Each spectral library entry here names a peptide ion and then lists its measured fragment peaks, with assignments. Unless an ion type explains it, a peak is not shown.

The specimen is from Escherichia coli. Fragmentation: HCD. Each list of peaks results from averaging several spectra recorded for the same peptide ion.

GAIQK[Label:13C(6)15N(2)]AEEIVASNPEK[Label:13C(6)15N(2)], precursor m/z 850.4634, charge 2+
101.071 -- 34 (a2)
102.055 -- 6 (imm E)
129.066 -- 7 (b2)
137.116 -- 76 (y1-H2O)
155.127 -- 32 (y1)
157.133 -- 5 (internal AI-CO)
171.112 -- 8 (internal VA)
185.128 -- 9 (internal AI)
185.164 -- 8 (internal IV-CO)
199.107 -- 25 (internal PE-CO)
201.087 -- 13 (internal AE)
212.102 -- 6 (internal NP)
213.159 -- 6 (internal IV)
214.154 -- 6 (a3)
227.102 -- 36 (internal PE)
242.149 -- 65 (b3)
243.133 -- 5 (internal EI)
259.092 -- 8 (internal EE)
265.174 -- 10 (internal QK[Label:13C(6)15N(2)])
266.158 -- 18 (y2-H2O)
284.169 -- 15 (y2)
330.128 -- 21 (internal AEE)
363.211 -- 10 (y3-H2O)
370.207 -- 6 (b4)
381.221 -- 100 (y3)
443.212 -- 12 (internal AEEI)
478.237 -- 12 (y4-NH3)
495.264 -- 18 (y4)
559.343 -- 8 (b6-H2O)
577.353 -- 14 (b6)
582.296 -- 22 (y5)
653.333 -- 29 (y6)
706.394 -- 5 (b7)
752.401 -- 19 (y7)
835.438 -- 11 (b8)
865.484 -- 9 (y8)
948.520 -- 10 (b9)
994.525 -- 7 (y9)
1123.568 -- 9 (y10)
1194.607 -- 17 (y11)
1330.711 -- 7 (y12)
Est. probability: 0.99

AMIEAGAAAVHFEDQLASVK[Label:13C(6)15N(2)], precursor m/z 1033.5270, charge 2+
101.071 -- 21 (imm Q)
102.055 -- 26 (imm E)
104.053 -- 14 (imm M)
110.071 -- 60 (imm H)
120.081 -- 31 (imm F)
137.116 -- 73 (y1-H2O)
155.127 -- 68 (y1)
175.089 -- 64 (a2)
203.084 -- 100 (b2)
254.195 -- 15 (y2)
314.169 -- 19 (internal IEA)
316.168 -- 30 (b3)
341.227 -- 29 (y3)
412.263 -- 22 (y4)
445.209 -- 16 (b4)
529.203 -- 21 (internal HFED)
897.477 -- 15 (y8)
1044.545 -- 23 (y9)
1181.601 -- 26 (y10)
Est. probability: 0.99

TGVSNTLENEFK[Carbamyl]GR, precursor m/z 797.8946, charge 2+
120.081 -- 22 (imm F)
159.077 -- 71 (b2)
175.119 -- 57 (y1)
232.141 -- 80 (y2)
240.135 -- 19 (b3-H2O)
258.145 -- 47 (b3)
327.167 -- 24 (b4-H2O)
345.178 -- 24 (b4)
403.240 -- 28 (y3)
533.284 -- 27 (y4-NH3)
543.243 -- 27 (b6-NH3)
550.310 -- 45 (y4)
679.351 -- 34 (y5)
776.377 -- 52 (y6-NH3)
788.898 -- 16 (prec-H2O(2+))
789.385 -- 16 (prec-NH3(2+))
793.395 -- 81 (y6)
905.410 -- 55 (y7-NH3)
922.437 -- 100 (y7)
1018.495 -- 32 (y8-NH3)
1035.514 -- 61 (y8)
1136.566 -- 45 (y9)
1233.584 -- 18 (y10-NH3)
1250.600 -- 21 (y10)
1320.619 -- 36 (y11-NH3)
1337.639 -- 30 (y11)
Est. probability: 0.99

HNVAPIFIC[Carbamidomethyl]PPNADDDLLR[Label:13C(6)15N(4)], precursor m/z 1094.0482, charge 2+
110.071 -- 100 (imm H)
120.081 -- 11 (imm F)
133.043 -- 4 (imm C(cam))
141.102 -- 3 (internal AP-CO)
169.097 -- 4 (internal AP)
183.149 -- 10 (internal PI-CO)
185.127 -- 25 (y1)
186.123 -- 7 (internal NV-CO)
201.123 -- 4 (internal DL-CO)
211.143 -- 10 (internal PI)
214.118 -- 9 (internal NV)
224.113 -- 6 (a2)
229.118 -- 3 (internal DL)
234.098 -- 7 (b2-H2O)
235.082 -- 18 (b2-NH3)
252.108 -- 81 (b2)
282.180 -- 3 (internal API)
285.155 -- 5 (internal NVA)
298.210 -- 3 (y2)
323.182 -- 5 (a3)
333.166 -- 57 (b3-H2O)
334.150 -- 4 (b3-NH3)
351.177 -- 39 (b3)
358.211 -- 10 (internal PIF)
394.219 -- 4 (a4)
405.186 -- 4 (b4-NH3)
411.294 -- 26 (y3)
422.213 -- 28 (b4)
495.218 -- 4 (internal PPNAD)
526.321 -- 21 (y4)
610.247 -- 3 (internal PPNADD)
632.351 -- 3 (b6)
641.347 -- 18 (y5)
1038.504 -- 6 (y9)
1117.542 -- 4 (y10-H2O)
1135.559 -- 20 (y10)
1295.589 -- 8 (y11)
1408.671 -- 5 (y12)
1555.740 -- 4 (y13)
1765.877 -- 8 (y15)
Est. probability: 0.99

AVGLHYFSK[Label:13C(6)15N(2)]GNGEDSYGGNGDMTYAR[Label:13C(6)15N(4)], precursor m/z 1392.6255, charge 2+
110.071 -- 92 (imm H)
120.080 -- 6 (imm F)
136.075 -- 13 (imm Y)
143.117 -- 11 (a2)
171.112 -- 13 (b2)
185.127 -- 31 (y1)
224.147 -- 6 (internal SK[Label:13C(6)15N(2)])
228.133 -- 26 (b3)
251.150 -- 7 (internal LH)
256.163 -- 7 (y2)
313.222 -- 10 (a4)
341.217 -- 5 (b4)
419.226 -- 5 (y3)
448.196 -- 5 (internal HYF)
450.281 -- 42 (a5)
471.232 -- 10 (internal GLHY)
478.276 -- 45 (b5)
520.274 -- 6 (y4)
613.343 -- 30 (a6)
641.339 -- 36 (b6)
651.314 -- 67 (y5)
760.409 -- 8 (a7)
788.405 -- 11 (b7)
823.362 -- 100 (y7)
875.436 -- 5 (b8)
920.375 -- 5 (y8-NH3)
1602.629 -- 17 (y15)
Est. probability: 0.99